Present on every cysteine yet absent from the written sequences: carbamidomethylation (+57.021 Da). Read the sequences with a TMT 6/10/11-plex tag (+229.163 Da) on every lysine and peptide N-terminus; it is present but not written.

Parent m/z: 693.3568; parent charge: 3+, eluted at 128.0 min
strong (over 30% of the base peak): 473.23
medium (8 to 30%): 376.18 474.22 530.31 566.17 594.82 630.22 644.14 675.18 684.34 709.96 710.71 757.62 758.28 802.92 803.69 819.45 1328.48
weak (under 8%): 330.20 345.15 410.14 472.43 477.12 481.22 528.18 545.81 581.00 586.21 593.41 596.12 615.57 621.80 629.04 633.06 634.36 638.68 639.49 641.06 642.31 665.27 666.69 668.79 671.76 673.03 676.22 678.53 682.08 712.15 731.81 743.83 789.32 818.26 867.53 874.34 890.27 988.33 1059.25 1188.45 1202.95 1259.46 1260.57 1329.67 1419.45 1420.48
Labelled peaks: 376.18 y1, 473.23 y2, 819.45 y4, 874.34 b6, 988.33 b7, 530.31 b8++, 1188.45 b9, 594.82 b9++, 1259.46 b10, 630.22 b10++, 1419.45 b11, 710.71 b11++, 803.69 b12++, 642.31 y3-NH3, 566.17 b4-H3PO4, 481.22 b8-H3PO4++, 802.92 b13-H3PO4++, 474.22 y2 13C, 1260.57 b10 13C, 1420.48 b11 13C
Best match: PGS(+79.97)LPLNAEACWPK
Estimated probability: 99%
Precursor mass error: +0.6 ppm
Intensity explained: 56%
Backbone bonds with an ion: 8 of 13
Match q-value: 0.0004
Protein match: Hydroxymethylglutaryl-CoA synthase, cytoplasmic (Hmgcs1, Q8JZK9)
Protein positions: 2-15
Neutral mass: 2077.049 Da
Order taken from the database: P1-L6

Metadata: organism=Mus musculus. Conditions of this sample: strain: Collaborative Cross strains (mixed in multiplex); material: liver; treatment: fasted 6 hours; extract: Fe-NTA phosphopeptide enrichment; multiplexed samples: male and female mice of 58 Collaborative Cross strains plus pooled reference. The digestion used trypsin. MS2 fragmentation method: CID. Fragment m/z values are accurate only to about 0.5.